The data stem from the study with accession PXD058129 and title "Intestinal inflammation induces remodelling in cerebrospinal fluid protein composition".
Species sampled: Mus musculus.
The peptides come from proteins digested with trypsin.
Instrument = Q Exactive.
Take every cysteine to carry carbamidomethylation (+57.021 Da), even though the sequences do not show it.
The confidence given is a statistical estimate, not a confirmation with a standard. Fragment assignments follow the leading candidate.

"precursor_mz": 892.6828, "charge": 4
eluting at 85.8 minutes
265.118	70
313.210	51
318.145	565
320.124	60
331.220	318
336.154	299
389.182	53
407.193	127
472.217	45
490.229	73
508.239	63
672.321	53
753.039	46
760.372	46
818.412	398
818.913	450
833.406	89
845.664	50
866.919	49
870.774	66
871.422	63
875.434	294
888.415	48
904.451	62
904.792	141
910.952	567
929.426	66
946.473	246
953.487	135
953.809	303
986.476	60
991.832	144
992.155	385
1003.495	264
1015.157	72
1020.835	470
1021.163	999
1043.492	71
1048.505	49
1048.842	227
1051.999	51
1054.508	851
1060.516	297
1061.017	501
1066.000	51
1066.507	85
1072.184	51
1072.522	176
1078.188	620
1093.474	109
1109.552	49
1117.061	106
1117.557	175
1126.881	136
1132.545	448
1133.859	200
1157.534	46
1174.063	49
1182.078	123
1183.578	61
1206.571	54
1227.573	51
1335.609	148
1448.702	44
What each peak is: -
Peptide matches: no reliable match
Observed mass: 3566.702 Da